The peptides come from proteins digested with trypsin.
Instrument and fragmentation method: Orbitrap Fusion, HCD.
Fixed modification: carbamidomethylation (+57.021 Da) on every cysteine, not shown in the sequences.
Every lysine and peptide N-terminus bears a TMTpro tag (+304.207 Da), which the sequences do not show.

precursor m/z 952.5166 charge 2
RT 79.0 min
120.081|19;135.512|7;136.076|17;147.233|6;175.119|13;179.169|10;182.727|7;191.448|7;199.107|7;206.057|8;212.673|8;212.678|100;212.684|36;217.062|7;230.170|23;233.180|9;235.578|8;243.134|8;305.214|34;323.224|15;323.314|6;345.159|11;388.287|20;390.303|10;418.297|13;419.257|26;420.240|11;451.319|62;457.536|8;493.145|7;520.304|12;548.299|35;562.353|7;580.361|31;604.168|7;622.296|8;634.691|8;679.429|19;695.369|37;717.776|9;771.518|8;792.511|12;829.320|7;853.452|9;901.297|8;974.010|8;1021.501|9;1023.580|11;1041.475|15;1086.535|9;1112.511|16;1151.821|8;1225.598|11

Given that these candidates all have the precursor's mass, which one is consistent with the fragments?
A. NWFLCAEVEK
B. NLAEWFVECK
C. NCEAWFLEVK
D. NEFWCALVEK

D, peptide NEFWCALVEK. The b and y ion matches total 5 for A, 2 for B, 6 for C and 11 for D.

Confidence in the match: 0.99
What each peak is:
120.081  imm(F)
305.214  tag ion
345.159  internal CAL
419.257  b1
451.319  y1
520.304  a2
548.299  b2
562.353  y2-H2O
580.361  y2
679.429  y3
695.369  b3
792.511  y4
1023.580  y6
1041.475  b5
1112.511  b6
1225.598  b7